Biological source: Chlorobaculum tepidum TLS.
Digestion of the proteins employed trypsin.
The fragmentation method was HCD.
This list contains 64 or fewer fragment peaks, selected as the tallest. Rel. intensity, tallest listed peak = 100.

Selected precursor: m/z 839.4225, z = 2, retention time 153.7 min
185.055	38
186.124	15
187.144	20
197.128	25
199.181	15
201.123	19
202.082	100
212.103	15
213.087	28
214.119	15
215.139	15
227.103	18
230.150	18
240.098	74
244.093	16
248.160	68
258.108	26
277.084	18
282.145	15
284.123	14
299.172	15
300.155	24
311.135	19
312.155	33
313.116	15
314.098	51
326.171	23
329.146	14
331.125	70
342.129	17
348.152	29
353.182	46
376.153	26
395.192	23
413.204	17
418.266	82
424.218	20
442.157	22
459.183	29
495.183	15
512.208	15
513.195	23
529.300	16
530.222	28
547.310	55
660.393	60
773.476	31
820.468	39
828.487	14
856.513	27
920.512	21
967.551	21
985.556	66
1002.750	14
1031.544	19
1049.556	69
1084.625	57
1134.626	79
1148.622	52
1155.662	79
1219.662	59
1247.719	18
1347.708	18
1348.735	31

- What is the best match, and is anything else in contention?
  SNEQAVEM[Oxidation]ILEGITK
Certainty: confident

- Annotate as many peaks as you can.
  185.055 -> b2-NH3+, 187.144 -> int IT-CO, 197.128 -> int IT-H2O, 202.082 -> b2+, 215.139 -> int IT, 230.150 -> y2-H2O+, 240.098 -> int EQ-H2O, 244.093 -> int NE, 248.160 -> y2+, 258.108 -> int EQ, 277.084 -> int EM[Oxidation], 282.145 -> int AVE-H2O, 299.172 -> int QAV, 300.155 -> int AVE, 311.135 -> int EQA-H2O, 313.116 -> b3-H2O+, 314.098 -> b3-NH3+, 329.146 -> int EQA, 331.125 -> b3+, 376.153 -> int VEM[Oxidation], 418.266 -> y4+, 442.157 -> b4-NH3+, 459.183 -> b4+, 512.208 -> b5-H2O+, 513.195 -> b5-NH3+, 529.300 -> y5-H2O+, 530.222 -> b5+, 547.310 -> y5+, 660.393 -> y6+, 773.476 -> y7+, 856.513 -> y8-CH4SO+, 920.512 -> y8+, 985.556 -> y9-CH4SO+, 1031.544 -> y9-H2O+, 1049.556 -> y9+, 1084.625 -> y10-CH4SO+, 1148.622 -> y10+, 1155.662 -> y11-CH4SO+, 1219.662 -> y11+, 1347.708 -> y12+

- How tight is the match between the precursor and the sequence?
  Taking 839.4218 as the calculated m/z, the error equals +0.8 ppm.

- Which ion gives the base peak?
  The peak at m/z 202.082 is assigned to b2+, which represents the first 2 residues (SN), charge 1+.

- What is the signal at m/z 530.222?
  The peak at m/z 530.222 comes from b5+, that is, the first 5 residues (SNEQA), charge 1+.

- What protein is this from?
  Enolase 1 (eno1, Q8KB35), residues 213 to 227.